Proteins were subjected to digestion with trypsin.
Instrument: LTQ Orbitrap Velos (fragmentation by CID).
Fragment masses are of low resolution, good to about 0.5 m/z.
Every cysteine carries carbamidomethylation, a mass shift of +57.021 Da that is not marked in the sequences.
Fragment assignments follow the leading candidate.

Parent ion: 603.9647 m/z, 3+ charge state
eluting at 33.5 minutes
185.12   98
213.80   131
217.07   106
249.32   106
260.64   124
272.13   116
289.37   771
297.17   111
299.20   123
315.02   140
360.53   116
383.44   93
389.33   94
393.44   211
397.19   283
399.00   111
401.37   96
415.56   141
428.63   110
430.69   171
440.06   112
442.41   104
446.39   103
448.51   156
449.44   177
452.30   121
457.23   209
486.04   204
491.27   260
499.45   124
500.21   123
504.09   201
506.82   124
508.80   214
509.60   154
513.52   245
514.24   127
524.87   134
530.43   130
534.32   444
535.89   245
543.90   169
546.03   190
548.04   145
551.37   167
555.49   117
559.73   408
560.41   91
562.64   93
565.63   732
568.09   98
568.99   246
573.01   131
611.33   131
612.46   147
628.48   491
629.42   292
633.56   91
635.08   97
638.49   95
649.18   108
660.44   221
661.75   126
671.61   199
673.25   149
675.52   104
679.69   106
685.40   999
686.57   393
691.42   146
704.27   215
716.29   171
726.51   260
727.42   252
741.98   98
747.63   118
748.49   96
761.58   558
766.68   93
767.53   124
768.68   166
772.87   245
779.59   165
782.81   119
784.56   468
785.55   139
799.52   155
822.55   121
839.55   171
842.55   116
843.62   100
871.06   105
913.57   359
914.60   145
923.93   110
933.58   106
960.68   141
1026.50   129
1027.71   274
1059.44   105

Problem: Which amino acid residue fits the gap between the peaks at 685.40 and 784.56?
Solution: That is a gap of 99.16, so it matches valine (V) (residue mass 99.07).

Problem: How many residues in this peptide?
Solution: Residues: 16.

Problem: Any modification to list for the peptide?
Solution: The answer is no.

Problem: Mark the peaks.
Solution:
mz,ion
289.37,y2
315.02,b5++ or y5++
449.44,y8++
513.52,b4
534.32,y10++
628.48,y5 or b5
685.40,y6
686.57,y6 M+1
704.27,b13++
726.51,b6-NH3
761.58,b14++
767.53,y7-NH3
784.56,y7
785.55,y7 M+1
842.55,b7
913.57,b8
914.60,b8 M+1

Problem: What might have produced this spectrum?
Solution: DQRIDDVAIVGHSDNR [very high, 99%]

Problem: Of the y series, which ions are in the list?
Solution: y2, y6, y7, y8 and y10.

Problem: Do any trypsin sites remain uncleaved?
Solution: 1 left uncut: after R3.